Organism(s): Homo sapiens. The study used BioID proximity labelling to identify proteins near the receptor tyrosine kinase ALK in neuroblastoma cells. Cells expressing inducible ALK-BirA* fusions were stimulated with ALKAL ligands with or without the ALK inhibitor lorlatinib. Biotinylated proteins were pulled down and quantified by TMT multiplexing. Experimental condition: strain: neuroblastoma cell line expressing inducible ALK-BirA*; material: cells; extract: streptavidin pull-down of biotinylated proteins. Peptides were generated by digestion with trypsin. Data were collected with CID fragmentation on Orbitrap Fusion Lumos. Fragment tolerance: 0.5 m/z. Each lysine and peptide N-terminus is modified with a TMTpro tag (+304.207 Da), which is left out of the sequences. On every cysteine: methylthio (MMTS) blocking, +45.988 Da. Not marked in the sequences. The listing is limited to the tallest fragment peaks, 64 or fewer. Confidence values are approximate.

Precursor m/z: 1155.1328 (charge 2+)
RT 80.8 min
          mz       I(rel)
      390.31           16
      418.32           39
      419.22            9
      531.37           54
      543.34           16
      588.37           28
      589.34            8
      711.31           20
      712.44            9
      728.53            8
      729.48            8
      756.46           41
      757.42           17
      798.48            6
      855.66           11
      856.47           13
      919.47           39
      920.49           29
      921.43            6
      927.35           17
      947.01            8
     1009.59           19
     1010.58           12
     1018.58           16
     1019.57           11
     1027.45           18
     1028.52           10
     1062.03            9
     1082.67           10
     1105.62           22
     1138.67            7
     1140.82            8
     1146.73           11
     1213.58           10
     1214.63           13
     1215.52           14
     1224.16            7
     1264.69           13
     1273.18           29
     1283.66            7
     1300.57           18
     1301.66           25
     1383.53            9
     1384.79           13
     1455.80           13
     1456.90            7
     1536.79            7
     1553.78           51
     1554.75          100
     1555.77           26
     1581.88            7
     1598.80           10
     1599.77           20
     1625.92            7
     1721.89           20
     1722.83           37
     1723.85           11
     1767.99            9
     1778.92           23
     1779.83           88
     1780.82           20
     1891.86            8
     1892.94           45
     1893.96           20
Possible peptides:
- LLGPAPGVSWTAGSPAPAEAR - 99%
Calculated mass: 2308.2500 Da
Precursor error: +0.4 ppm
Matched intensity: 41%
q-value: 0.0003
Protein: ALK tyrosine kinase receptor (ALK, Q9UM73)
Position in protein: 101-121
Protein's organism: Homo sapiens
Neutral mass: 2308.251 Da
Identified fragments:
| m/z | ion |
|---|---|
| 390.31 | a1+ |
| 418.32 | b1+ |
| 419.22 | b1+ iso1 |
| 531.37 | b2+ |
| 543.34 | y5+ |
| 588.37 | b3+ |
| 589.34 | b3+ iso1 |
| 711.31 | y7+ |
| 712.44 | y7+ iso1 |
| 728.53 | a5+ |
| 756.46 | b5+ |
| 757.42 | b5+ iso1 |
| 798.48 | y8+ |
| 1009.59 | b8+ |
| 1010.58 | b8+ iso1 |
| 1027.45 | y11+ |
| 1028.52 | y11+ iso1 |
| 1213.58 | y12+ |
| 1264.69 | b10-H2O+ |
| 1283.66 | y13-NH3+ |
| 1300.57 | y13+ |
| 1536.79 | y16-NH3+ |
| 1553.78 | y16+ |
| 1581.88 | b14-NH3+ |
| 1598.80 | b14+ |
| 1721.89 | y18+ |
| 1778.92 | y19+ |
| 1891.86 | y20+ |